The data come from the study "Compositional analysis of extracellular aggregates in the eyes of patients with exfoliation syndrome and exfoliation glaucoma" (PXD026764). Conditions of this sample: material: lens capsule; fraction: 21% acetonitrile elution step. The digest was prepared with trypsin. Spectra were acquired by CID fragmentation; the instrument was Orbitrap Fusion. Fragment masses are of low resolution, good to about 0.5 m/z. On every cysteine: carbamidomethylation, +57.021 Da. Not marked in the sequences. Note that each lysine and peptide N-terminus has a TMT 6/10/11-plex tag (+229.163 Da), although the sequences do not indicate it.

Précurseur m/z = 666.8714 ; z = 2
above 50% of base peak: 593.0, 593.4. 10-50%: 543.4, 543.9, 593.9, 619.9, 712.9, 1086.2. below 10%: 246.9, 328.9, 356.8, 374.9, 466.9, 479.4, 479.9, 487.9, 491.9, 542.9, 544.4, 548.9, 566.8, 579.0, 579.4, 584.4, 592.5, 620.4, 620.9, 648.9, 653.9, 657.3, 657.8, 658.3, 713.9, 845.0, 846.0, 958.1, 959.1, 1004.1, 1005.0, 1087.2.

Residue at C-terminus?
Glutamate, written E.

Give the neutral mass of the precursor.
1331.728 Da. Working: subtract the proton mass 1.00728 from the m/z, then multiply by 2.

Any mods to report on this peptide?
No.

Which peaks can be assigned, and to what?
246.9 -> y2 | 374.9 -> y3 | 487.9 -> y4 | 712.9 -> y6 | 1004.1 -> y9 | 619.9 -> b4 | 845.0 -> b6 | 958.1 -> b7 | 1086.2 -> b8 | 713.9 -> y6 13C | 846.0 -> b6 13C | 959.1 -> b7 13C | 1005.0 -> y9 13C | 1087.2 -> b8 13C

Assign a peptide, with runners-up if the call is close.
VYGAPQLQVE
Estimated confidence: 0.99

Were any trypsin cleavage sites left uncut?
The peptide contains none.

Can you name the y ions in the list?
y2, y3, y4, y6 and y9.

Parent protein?
Alpha-1,3-mannosyl-glycoprotein 2-beta-N-acetylglucosaminyltransferase (MGAT1, P26572), residues 362 to 371.

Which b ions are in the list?
b4, b6, b7 and b8.